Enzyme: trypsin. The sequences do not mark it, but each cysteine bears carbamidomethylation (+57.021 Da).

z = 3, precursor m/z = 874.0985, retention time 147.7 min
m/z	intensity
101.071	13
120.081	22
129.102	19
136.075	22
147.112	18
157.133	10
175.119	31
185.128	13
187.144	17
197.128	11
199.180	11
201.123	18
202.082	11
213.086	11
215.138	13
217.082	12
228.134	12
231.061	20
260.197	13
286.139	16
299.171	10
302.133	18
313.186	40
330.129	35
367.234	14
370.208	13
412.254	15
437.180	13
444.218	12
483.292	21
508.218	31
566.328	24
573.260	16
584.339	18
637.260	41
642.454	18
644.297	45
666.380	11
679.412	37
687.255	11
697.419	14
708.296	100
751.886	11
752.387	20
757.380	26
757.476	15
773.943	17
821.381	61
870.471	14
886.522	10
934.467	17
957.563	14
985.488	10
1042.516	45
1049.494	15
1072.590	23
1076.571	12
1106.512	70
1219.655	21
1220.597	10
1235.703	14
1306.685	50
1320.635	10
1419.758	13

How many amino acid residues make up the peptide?
25 residues in total.

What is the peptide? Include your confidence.
IAQVATISANSDETIGDLIAEAM(+15.99)DR (prob. 0.99)

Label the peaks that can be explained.
101.071: imm. Q; 157.133: a2; 175.119: y1; 185.128: b2; 187.144: int TI-CO; 197.128: int TI-H2O; 201.123: int IS; 202.082: int NS; 215.138: int TI; 228.134: int QV; 286.139: int IGD; 299.171: int AQV; 313.186: b3; 370.208: int AQVA; 412.254: b4; 437.180: y3; 444.218: y4-CH4SO; 483.292: b5; 508.218: y4; 566.328: b6-H2O; 573.260: y5-CH4SO; 584.339: b6; 637.260: y5; 644.297: y6-CH4SO; 679.412: b7-H2O; 697.419: b7; 708.296: y6; 757.380: y7-CH4SO; 821.381: y7; 870.471: y8-CH4SO; 934.467: y8; 985.488: y9-CH4SO; 1042.516: y10-CH4SO; 1049.494: y9; 1106.512: y10; 1320.635: y12

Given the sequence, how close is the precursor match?
With a calculated m/z of 874.0972, the error comes to +1.5 ppm.

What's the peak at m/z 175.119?
The peak at m/z 175.119 is the ion y1, which here means the last residue (R), charge 1+.